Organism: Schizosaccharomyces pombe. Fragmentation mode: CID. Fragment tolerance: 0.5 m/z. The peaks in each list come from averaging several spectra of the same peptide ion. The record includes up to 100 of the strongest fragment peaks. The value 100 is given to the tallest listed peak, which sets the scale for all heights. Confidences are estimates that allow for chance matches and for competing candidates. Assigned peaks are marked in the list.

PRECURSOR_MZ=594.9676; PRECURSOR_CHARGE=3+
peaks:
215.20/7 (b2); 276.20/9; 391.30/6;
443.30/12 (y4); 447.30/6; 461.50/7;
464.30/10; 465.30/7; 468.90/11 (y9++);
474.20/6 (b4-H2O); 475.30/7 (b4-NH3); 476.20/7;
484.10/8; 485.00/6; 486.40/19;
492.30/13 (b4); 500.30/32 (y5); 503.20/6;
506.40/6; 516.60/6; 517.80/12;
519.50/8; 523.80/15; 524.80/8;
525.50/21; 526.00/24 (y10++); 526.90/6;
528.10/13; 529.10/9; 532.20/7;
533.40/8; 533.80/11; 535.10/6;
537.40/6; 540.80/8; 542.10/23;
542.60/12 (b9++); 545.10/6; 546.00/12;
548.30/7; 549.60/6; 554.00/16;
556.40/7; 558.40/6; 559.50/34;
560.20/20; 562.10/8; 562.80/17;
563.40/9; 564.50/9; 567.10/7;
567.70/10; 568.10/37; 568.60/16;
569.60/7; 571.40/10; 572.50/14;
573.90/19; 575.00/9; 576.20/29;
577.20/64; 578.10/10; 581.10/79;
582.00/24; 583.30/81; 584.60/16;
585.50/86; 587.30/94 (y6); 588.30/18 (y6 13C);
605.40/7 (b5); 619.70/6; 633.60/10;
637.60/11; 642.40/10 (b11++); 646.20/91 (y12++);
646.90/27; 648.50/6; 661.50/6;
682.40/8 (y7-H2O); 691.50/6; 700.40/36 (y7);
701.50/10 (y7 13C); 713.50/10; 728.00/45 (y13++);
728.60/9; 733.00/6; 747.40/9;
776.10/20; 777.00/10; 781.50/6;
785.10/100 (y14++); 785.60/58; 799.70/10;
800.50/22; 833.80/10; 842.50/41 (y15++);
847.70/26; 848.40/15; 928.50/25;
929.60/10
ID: VDNYLQNHVLSGGNPR, probability 99%
Mods: none
Calculated mass: 1781.8809 Da
Matched intensity: 32%
Bonds covered: 11 of 15
Protein's organism: Schizosaccharomyces pombe
Order taken from the database: H8-V9, G13-R16